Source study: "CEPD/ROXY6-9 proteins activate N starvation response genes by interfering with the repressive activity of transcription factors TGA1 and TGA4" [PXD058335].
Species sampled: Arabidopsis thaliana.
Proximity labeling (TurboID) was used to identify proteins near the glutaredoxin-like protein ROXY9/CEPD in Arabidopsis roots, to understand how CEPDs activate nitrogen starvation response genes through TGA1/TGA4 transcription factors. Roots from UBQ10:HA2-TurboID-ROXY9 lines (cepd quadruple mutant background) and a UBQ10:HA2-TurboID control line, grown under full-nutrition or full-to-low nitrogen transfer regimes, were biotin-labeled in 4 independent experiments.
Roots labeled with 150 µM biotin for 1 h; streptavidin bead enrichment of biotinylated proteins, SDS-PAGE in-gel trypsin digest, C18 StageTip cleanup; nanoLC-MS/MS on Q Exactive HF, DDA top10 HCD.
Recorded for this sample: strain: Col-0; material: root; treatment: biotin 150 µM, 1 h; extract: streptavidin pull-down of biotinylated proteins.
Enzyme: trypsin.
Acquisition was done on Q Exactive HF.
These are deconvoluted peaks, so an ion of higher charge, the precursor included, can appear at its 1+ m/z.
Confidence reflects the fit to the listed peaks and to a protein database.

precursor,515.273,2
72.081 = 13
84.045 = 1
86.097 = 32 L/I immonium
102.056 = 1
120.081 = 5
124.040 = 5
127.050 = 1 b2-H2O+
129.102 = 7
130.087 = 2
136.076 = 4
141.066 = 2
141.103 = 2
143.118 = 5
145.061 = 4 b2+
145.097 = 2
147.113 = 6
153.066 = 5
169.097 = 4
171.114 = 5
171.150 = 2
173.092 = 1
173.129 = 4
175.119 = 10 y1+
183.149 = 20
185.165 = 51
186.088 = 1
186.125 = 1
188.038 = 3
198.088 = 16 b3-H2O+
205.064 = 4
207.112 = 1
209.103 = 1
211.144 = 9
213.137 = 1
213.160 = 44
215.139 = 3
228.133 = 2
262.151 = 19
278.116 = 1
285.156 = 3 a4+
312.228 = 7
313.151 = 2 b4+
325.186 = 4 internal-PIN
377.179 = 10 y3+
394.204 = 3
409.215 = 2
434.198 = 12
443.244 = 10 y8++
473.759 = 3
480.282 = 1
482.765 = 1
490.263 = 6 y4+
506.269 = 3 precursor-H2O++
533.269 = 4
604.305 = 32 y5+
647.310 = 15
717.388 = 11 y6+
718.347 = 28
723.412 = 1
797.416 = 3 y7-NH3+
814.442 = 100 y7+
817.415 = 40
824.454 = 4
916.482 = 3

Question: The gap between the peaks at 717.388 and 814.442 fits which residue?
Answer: The two peaks differ by 97.054; this matches proline (P), residue mass 97.053.

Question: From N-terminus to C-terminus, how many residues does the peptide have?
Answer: 10 residues.

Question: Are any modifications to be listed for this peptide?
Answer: No modification to report.

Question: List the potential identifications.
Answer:
1. GSAPINLSDR (90%)

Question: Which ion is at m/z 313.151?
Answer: You are looking at b4+ at m/z 313.151, which corresponds to the first 4 residues (GSAP), charge 1+.

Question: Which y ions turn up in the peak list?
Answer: y1, y3, y4, y5, y6, y7 and y8.